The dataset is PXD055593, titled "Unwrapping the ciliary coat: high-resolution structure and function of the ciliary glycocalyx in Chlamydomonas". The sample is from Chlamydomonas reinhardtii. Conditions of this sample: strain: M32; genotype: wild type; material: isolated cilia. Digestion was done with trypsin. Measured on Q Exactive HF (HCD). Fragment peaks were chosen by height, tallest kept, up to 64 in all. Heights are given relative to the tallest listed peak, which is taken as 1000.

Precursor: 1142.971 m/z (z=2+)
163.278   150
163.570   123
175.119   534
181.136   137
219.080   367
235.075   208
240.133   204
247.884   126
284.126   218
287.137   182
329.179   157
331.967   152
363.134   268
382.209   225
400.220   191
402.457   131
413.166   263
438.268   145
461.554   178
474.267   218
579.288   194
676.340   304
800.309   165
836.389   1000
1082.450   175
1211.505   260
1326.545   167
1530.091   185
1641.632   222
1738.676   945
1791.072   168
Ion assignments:
y7	836.389
y15	1738.676
y1	175.119
b2	219.080
b4	363.134
int. PGEE	413.166
y10	1211.505
y14	1641.632
int. PGE	284.126
int. M(ox)S	235.075
y4	579.288
y2-NH3	287.137
y9	1082.450
y11	1326.545
Best hit: AM(ox)SGIAPGEEDEMDAGEQFER
Estimated probability: 0.99
Modifications: oxidation on M2; Chemical formula: C92H141N25O39S2; Share of listed intensity explained: 63%; Bond coverage: 10 of 20; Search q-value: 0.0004